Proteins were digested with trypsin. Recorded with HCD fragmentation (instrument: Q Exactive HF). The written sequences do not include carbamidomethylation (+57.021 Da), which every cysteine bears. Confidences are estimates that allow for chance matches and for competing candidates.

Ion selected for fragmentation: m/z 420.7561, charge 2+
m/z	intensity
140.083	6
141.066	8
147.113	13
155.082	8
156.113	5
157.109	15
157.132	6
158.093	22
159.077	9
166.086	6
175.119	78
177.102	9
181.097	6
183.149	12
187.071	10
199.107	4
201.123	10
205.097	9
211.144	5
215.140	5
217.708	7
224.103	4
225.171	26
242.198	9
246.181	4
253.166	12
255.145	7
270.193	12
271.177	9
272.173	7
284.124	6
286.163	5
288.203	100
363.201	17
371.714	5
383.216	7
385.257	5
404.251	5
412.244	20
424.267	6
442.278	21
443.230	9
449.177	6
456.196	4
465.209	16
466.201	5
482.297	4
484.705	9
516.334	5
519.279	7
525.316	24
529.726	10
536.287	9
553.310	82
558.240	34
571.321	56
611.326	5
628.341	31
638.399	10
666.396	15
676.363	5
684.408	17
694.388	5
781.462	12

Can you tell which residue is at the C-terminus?
Arginine (R)

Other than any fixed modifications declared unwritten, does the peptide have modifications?
Nope.

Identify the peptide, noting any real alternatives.
RLPGELR
Confidence: 90%

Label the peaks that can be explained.
155.082,PG internal
157.109,y1-H2O
158.093,y1-NH3
159.077,GE-CO internal
175.119,y1
183.149,LP-CO internal
187.071,GE internal
211.144,LP internal
242.198,a2
253.166,b2-NH3
270.193,b2
271.177,y2-NH3
284.124,PGE internal
286.163,y5^2+
288.203,y2
412.244,parent-NH3^2+
424.267,b4
525.316,a5
536.287,b5-NH3
553.310,b5
571.321,y5
638.399,a6
666.396,b6
684.408,y6

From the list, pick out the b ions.
b2, b4, b5 and b6.